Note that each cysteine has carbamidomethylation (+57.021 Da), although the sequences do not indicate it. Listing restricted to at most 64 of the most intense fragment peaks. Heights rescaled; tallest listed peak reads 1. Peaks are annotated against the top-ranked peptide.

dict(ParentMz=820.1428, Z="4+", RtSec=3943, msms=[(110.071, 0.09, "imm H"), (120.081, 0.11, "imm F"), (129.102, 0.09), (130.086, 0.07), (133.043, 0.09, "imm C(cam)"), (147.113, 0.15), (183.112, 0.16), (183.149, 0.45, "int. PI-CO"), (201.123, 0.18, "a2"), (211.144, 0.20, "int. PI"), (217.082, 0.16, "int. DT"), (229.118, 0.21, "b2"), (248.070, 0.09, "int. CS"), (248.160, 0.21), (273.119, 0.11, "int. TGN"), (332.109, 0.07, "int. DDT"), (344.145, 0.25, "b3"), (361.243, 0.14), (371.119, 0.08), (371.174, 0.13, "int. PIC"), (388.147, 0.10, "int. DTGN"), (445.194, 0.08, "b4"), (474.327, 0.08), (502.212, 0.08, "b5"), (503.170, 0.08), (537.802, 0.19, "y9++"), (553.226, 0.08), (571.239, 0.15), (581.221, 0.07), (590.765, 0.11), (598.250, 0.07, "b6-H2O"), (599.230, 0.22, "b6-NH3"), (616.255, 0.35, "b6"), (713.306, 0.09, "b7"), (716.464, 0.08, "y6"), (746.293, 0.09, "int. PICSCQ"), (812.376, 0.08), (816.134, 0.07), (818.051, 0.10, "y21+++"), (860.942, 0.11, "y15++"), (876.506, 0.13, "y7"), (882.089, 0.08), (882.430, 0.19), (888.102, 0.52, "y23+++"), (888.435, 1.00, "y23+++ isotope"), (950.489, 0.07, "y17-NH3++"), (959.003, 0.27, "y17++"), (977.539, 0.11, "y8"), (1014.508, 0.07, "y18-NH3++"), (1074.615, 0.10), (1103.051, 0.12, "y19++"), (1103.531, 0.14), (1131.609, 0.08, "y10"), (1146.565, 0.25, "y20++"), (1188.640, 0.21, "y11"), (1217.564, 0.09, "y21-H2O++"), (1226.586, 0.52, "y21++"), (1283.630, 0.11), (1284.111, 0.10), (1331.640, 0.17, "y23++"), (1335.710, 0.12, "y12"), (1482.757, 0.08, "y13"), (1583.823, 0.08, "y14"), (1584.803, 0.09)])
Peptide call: LDDTGNPICSCQPVHTFFGGPTCKLLTKN
Probability correct: 0.99
Other candidates: -
Mods: only the fixed ones | Calculated mass: 3276.5366 Da | Bond coverage: 20 of 28 | Protein: E3 ubiquitin-protein ligase RFWD3 (RFWD3, Q6PCD5) | Protein positions: 674-702 | Precursor neutral mass: 3276.542 Da | Residues the ladder does not order: L1-D2, C11-Q12, P13-V14, K24-N29

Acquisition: Source species: Homo sapiens. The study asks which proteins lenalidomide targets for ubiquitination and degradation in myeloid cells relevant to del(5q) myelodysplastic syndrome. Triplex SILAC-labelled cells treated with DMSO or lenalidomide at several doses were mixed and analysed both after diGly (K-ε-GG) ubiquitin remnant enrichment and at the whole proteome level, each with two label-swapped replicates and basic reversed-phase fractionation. Experimental condition: extract: diGly (K-epsilon-GG) ubiquitin remnant enrichment; method: triplex SILAC (light/medium/heavy), basic reversed-phase fractionation, Q Exactive; silac mix: light lenalidomide 1 uM, medium lenalidomide 0.1 uM, heavy DMSO; fraction: 3. Spectra were acquired by HCD fragmentation.